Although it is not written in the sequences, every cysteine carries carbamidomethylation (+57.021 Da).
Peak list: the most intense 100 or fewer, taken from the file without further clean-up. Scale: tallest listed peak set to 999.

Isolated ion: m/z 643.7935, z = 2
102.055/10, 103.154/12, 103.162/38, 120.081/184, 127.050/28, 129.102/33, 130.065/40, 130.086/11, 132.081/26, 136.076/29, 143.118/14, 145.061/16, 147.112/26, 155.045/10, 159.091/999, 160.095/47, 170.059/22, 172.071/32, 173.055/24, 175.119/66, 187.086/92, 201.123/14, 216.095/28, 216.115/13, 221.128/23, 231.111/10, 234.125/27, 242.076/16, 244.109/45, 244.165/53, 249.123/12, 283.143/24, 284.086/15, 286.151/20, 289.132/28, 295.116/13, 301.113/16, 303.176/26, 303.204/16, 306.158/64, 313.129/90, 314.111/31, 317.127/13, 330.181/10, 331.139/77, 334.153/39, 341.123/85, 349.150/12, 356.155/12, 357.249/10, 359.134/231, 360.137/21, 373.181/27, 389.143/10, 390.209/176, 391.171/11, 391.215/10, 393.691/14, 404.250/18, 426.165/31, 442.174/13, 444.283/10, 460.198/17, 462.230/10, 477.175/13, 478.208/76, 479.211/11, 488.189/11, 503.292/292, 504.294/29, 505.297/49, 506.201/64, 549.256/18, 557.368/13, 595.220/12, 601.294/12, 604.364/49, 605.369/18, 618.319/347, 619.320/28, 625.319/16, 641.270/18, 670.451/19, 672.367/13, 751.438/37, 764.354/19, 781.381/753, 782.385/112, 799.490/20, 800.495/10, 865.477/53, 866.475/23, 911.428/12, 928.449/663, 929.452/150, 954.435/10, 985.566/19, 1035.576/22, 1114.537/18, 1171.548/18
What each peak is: 120.081 imm F, 136.076 imm Y, 145.061 a2, 155.045 b2-H2O, 159.091 imm W, 160.095 imm W iso1, 173.055 b2, 175.119 y1, 201.123 IS internal, 216.095 SQ internal, 244.109 GW internal, 286.151 y2-NH3, 303.176 y2, 306.158 WF-CO internal, 331.139 a3, 334.153 WF internal, 341.123 b3-H2O, 359.134 b3, 360.137 b3 iso1, 373.181 y3-NH3, 390.209 y3, 391.215 y3 iso1, 426.165 FYD internal, 478.208 a4, 479.211 YDIS internal, 488.189 b4-H2O, 503.292 y4, 504.294 y4 iso1, 506.201 b4, 549.256 y8-NH3++, 601.294 y5-NH3, 618.319 y5, 619.320 y5 iso1, 764.354 y6-NH3, 781.381 y6, 782.385 y6 iso1, 911.428 y7-NH3, 928.449 y7, 929.452 y7 iso1, 1114.537 y8, 1171.548 y9
Possible sequences:
* N[Deamidated]GWFYDISQR (99%)
Mods: deamidation on N1 | Molecular formula: C59H79N15O18 | Error: -0.2 ppm | Neutral mass: 1285.572 Da | Stretches of unproven order: none

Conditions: The sample derives from Marchantia polymorpha. Recorded for this sample: run type: fraction series; material: thallus with rhizoids; pooled conditions: Tak-1, Tak-2, Mpfer-1, Mpmri-1; extract: strong cation exchange fractionation; fraction: SCX fraction 7. Peptides were generated by digestion with trypsin. Fragmentation by HCD; spectra measured on Q Exactive Plus.